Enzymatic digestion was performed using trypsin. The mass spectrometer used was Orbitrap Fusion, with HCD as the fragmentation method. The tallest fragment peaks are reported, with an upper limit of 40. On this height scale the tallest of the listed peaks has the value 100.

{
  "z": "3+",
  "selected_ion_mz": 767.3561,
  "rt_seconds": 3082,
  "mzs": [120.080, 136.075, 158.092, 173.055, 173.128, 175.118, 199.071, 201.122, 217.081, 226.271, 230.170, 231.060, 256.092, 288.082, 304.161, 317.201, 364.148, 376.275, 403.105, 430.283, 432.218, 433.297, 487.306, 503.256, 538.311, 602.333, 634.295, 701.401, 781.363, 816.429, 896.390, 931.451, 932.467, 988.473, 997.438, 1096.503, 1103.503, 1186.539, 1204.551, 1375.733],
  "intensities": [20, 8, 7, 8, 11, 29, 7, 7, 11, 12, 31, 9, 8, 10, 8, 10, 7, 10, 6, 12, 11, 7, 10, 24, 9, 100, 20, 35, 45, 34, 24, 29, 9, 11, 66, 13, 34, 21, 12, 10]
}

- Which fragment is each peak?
  120.080: immonium F; 158.092: y1-NH3; 173.055: int GD; 173.128: int TV-CO; 175.118: y1; 199.071: int DT-H2O; 201.122: int TV; 217.081: int DT; 230.170: cleaved tag; 231.060: int DD; 288.082: int DDG; 304.161: y2; 317.201: b1; 364.148: int TDF; 403.105: int DDGD; 430.283: b2; 432.218: y3; 487.306: b3; 503.256: y4; 602.333: b4; 634.295: y5; 701.401: b5; 781.363: y6; 816.429: b6; 896.390: y7; 931.451: b7; 988.473: b8; 997.438: y8; 1096.503: y9; 1103.503: b9; 1186.539: b10-H2O; 1204.551: b10

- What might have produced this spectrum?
  #1 (+229.16)-SLGDVDDGDTVTDFMAQER (firm)

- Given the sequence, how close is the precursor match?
  Error in ppm: -0.5 (calculated m/z 767.3565).

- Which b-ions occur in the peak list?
  b1, b2, b3, b4, b5, b6, b7, b8, b9 and b10.

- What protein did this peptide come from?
  Ribosome-releasing factor 2, mitochondrial (GFM2, Q969S9), residues 99 to 117.